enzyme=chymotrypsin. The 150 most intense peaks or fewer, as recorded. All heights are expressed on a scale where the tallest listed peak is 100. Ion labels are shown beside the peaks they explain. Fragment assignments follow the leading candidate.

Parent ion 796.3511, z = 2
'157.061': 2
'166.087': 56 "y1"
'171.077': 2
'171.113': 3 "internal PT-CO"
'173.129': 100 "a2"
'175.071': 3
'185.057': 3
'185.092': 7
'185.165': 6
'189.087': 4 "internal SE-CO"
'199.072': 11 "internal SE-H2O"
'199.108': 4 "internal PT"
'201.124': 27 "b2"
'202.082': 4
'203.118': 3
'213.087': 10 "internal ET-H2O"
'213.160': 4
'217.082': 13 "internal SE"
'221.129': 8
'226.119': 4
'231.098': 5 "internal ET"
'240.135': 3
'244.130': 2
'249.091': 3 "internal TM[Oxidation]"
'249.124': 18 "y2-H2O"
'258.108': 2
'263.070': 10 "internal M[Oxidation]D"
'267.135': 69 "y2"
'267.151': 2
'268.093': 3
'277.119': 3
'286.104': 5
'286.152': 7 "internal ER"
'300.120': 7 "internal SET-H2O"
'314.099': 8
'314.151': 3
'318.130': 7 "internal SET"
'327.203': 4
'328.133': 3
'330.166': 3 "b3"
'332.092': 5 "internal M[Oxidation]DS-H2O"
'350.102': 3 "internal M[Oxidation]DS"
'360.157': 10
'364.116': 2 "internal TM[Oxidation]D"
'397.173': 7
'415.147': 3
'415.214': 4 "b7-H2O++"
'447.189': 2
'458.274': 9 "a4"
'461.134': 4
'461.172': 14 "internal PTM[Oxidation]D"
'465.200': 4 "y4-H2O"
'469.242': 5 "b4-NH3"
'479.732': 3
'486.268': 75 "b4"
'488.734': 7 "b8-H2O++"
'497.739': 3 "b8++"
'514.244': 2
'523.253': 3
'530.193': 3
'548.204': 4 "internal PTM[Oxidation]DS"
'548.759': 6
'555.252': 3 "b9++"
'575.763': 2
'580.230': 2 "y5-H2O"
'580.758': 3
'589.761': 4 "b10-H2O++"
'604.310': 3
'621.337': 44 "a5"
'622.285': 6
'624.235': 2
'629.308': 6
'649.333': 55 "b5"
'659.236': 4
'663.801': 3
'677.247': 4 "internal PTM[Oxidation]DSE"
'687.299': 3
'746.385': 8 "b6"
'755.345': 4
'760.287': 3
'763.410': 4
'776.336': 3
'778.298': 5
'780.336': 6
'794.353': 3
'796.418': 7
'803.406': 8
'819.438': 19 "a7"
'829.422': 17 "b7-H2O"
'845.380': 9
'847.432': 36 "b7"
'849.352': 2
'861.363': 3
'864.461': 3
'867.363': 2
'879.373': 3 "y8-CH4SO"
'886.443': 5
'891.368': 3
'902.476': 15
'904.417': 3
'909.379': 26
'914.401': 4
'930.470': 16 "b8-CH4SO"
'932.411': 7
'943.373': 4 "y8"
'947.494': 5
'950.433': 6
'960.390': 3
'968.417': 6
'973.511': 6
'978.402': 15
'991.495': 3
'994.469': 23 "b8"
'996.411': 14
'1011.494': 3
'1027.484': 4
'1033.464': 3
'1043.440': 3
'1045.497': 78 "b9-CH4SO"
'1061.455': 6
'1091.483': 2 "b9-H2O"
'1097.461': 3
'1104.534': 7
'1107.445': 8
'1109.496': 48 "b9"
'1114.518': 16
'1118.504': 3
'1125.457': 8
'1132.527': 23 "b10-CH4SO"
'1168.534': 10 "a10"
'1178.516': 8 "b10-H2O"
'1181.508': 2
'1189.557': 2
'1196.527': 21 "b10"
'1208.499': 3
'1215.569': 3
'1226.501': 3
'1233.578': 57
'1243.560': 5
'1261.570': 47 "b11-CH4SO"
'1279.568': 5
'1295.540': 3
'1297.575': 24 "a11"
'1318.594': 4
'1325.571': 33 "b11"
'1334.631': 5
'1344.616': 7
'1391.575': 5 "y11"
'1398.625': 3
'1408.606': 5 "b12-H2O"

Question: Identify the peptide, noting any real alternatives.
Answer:
1) SIERYPTM[Oxidation]DSETF - high, 99%

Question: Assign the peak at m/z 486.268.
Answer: At m/z 486.268 the ion is b4, which denotes the first 4 residues (SIER), charge 1+.